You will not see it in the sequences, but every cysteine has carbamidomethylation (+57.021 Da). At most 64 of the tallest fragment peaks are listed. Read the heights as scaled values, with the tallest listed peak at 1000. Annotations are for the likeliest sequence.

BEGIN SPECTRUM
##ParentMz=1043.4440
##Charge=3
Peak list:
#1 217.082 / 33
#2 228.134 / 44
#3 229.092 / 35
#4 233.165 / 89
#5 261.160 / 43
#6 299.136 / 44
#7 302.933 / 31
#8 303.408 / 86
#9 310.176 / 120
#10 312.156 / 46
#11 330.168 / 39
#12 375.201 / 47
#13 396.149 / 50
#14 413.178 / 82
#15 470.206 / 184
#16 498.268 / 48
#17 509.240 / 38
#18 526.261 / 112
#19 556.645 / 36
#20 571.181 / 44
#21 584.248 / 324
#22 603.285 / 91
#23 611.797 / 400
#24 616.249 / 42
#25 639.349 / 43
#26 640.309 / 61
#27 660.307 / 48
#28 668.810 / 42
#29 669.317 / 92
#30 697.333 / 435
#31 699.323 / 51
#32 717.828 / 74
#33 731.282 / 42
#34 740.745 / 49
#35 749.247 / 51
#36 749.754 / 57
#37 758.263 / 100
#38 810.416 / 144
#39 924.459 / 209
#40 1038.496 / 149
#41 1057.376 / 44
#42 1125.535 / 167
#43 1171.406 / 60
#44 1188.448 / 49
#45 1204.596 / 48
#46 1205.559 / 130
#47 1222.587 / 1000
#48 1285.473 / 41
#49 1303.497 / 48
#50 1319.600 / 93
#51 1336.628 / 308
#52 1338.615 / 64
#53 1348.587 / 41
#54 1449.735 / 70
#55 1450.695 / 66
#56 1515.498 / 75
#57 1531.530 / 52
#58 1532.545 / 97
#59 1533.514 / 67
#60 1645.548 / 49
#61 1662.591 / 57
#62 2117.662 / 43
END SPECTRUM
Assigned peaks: SE internal = 217.082; LN internal = 228.134; NN internal = 229.092; FL-CO internal = 233.165; FL internal = 261.160; NPS internal = 299.136; y2 = 310.176; b3-H2O = 312.156; b3 = 330.168; FLN internal = 375.201; NPSN internal = 413.178; y3 = 470.206; PSNNI internal = 526.261; y4 = 584.248; y10-NH3++ = 603.285; y10++ = 611.797; PSNNIL internal = 639.349; y11-NH3++ = 660.307; y5 = 697.333; b7 = 731.282; y6 = 810.416; y7 = 924.459; y8 = 1038.496; b10-NH3 = 1057.376; y9 = 1125.535; b11-NH3 = 1171.406; b11 = 1188.448; y10-NH3 = 1205.559; y10 = 1222.587; y11-NH3 = 1319.600; y11 = 1336.628; b14-NH3 = 1515.498; b14 = 1532.545; b15-NH3 = 1662.591
Best hit: ISEN(deam)GNDDNNNN(deam)NDFLNPSNNILNCYK (confidence 0.40); or ISEN(deam)GNDDNNNNN(deam)DFLNPSNNILNCYK (confidence 0.25); or ISENGN(deam)DDNNNN(deam)NDFLNPSNNILNCYK (confidence 0.10); or ISENGN(deam)DDNNNNN(deam)DFLNPSNNILNCYK (confidence 0.05)

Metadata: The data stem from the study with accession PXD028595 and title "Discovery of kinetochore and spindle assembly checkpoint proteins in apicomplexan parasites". The material is from Plasmodium berghei anka. On-bead reduction (DTE), alkylation (iodoacetamide) and overnight trypsin digestion in urea/ammonium bicarbonate, C18 desalting; nanoLC (Easy nLC 1000, 25 cm C18, 90 min) on Q Exactive HF, data-dependent HCD top 20. Sample conditions: strain: ANKA; extract: immunoprecipitation (on-bead digest). Instrument = Q Exactive HF.